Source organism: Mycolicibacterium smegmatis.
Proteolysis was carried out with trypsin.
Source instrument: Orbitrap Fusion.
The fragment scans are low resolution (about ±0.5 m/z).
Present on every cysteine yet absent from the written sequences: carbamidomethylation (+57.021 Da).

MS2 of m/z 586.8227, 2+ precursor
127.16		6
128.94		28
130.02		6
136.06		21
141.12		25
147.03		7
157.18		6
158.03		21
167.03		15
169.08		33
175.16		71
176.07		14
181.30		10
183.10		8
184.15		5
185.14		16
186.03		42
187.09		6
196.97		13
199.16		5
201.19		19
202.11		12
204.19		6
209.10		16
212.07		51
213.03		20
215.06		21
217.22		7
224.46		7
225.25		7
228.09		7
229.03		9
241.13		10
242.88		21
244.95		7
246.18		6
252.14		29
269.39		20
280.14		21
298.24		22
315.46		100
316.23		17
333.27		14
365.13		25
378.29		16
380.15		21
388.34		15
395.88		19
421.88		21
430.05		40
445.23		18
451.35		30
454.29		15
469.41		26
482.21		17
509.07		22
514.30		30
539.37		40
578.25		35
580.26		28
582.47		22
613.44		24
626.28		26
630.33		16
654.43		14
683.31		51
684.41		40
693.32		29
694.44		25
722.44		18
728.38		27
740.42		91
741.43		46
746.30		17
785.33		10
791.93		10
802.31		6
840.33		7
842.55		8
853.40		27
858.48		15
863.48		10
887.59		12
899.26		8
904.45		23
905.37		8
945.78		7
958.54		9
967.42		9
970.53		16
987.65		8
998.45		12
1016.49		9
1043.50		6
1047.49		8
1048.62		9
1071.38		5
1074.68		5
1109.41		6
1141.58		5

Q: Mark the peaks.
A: b3 or y5^2 at 315.46; y1 at 175.16; b2 at 186.03; y7^2 at 430.05; precursor-18^2 at 578.25; b2-17 at 169.08; y4-17 at 514.30; y5-17 at 613.44; b3-17 at 298.24; a2 or y1-17 at 158.03; y8-17 or a9 at 970.53; y5 at 630.33; y7 at 858.48; b9 at 998.45; b8 at 842.55; y8 at 987.65; y1-18 at 157.18

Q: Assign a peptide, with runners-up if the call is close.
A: GQELDVLSRR [high, 95%]

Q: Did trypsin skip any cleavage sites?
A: 1 missed, following R9.

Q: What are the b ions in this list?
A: b2, b8 and b9.

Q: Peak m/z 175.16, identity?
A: Ion y1 is the peak at m/z 175.16: the last residue (R), charge 1+.

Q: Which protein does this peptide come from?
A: Helix-turn-helix motif (MSMEG_5136, A0R2J4), residues 4 to 13.